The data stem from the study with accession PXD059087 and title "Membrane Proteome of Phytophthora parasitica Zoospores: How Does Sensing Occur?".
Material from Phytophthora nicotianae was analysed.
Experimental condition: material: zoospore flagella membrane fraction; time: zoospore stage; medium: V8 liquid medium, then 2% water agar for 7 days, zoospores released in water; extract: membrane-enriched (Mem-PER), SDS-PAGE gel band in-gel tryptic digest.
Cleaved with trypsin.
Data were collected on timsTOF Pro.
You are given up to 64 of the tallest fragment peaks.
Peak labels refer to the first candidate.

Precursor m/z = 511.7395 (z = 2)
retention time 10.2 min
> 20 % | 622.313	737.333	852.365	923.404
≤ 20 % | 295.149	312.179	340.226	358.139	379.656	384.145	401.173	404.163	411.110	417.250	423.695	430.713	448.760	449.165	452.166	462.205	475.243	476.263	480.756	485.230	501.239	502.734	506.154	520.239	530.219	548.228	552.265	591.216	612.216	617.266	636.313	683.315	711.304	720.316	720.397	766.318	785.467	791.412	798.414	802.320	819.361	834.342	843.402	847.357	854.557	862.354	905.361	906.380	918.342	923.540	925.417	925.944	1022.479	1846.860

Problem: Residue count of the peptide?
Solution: Length: 8 residues.

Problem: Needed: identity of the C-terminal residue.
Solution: That is arginine (R).

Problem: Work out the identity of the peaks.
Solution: 295.149 y2-17 | 312.179 y2 | 401.173 b4 | 449.165 internal-ADDF | 462.205 y7^2 | 475.243 y3 | 502.734 p-18^2 | 622.313 y4 | 711.304 b6 | 720.316 y5-17 | 737.333 y5 | 852.365 y6 | 906.380 y7-17 | 923.404 y7 | 1022.479 p

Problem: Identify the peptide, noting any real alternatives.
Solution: VADDFYHR (prob. 0.99)

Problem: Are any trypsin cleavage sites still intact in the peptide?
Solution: None.

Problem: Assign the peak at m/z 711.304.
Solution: m/z 711.304 is assigned as b6, that is, the first 6 residues (VADDFY), charge 1+.